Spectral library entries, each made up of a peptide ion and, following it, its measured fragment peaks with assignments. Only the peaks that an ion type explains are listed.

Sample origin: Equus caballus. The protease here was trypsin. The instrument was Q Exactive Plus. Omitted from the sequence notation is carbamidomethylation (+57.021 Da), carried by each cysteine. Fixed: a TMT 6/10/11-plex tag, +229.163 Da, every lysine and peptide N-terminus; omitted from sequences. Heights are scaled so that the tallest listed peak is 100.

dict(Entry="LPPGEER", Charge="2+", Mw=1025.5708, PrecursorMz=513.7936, ions={102.055: (9, "imm E"), 112.087: (6, "imm R-NH3"), 158.092: (8, "y1-NH3"), 175.119: (34, "y1"), 230.170: (100, "cleaved tag"), 304.161: (18, "y2"), 315.259: (19, "a1"), 343.254: (26, "b1"), 381.176: (7, "int(PPGE)"), 587.273: (6, "y5"), 667.301: (7, "y6-NH3"), 684.330: (28, "y6"), 723.421: (4, "b5")})
Chance of being right: 95%

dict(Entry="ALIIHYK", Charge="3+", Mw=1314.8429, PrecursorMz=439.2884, ions={110.071: (100, "imm H"), 136.076: (18, "imm Y"), 230.170: (52, "cleaved tag"), 273.211: (5, "a1"), 301.208: (14, "b1"), 338.701: (12, "y3 2+"), 376.275: (31, "y1"), 386.295: (5, "a2"), 414.290: (34, "b2"), 499.380: (5, "a3"), 527.375: (34, "b3"), 539.338: (34, "y2"), 640.461: (15, "b4"), 676.397: (8, "y3")})
Chance of being right: 99%